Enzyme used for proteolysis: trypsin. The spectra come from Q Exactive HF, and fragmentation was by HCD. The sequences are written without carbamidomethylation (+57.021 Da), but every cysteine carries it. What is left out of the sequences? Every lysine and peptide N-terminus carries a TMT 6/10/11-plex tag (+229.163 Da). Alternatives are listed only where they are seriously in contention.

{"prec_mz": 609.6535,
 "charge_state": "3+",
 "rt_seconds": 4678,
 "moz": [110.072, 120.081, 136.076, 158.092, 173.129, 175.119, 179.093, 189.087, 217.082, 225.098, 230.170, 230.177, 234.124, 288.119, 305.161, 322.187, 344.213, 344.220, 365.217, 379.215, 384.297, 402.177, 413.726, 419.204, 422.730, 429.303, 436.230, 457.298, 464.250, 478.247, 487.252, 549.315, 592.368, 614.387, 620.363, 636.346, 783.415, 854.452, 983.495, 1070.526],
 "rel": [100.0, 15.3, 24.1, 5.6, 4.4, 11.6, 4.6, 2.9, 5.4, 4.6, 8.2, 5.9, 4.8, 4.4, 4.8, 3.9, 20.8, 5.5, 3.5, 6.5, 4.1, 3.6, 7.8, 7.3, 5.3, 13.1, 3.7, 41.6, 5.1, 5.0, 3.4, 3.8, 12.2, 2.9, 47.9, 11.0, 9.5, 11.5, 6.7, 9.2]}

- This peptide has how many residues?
  It contains 13 residues.

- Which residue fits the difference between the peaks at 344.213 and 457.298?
  With a residue mass of 113.084, leucine or isoleucine (L/I) matches the gap of 113.085.

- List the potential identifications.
  * NLYHSEAFSINFR, 0.99

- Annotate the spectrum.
  110.07 (immonium H) | 620.36 (b3) | 457.30 (b2) | 136.08 (immonium Y) | 344.21 (b1) | 120.08 (immonium F) | 429.30 (a2) | 592.37 (a3) | 175.12 (y1) | 854.45 (y7) | 636.35 (y5) | 783.42 (y6) | 1070.53 (y9) | 230.17 (intact tag) | 413.73 (b5-H2O++) | 419.20 (y3-NH3) | 983.50 (y8) | 379.22 (b4++) | 158.09 (y1-NH3) | 217.08 (SE internal) | 422.73 (b5++) | 478.25 (b6-H2O++) | 305.16 (y2-NH3) | 225.10 (HS internal) | 288.12 (SEA internal) | 322.19 (y2) | 549.32 (y4) | 436.23 (y3) | 487.25 (b6++) | 189.09 (SE-CO internal)

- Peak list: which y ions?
  y1, y2, y3, y4, y5, y6, y7, y8 and y9.

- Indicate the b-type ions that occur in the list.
  b1, b2, b3, b4, b5 and b6.

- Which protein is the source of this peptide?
  Alpha-1-antiproteinase (SERPINA1, P34955, Bos taurus), residues 158 to 170.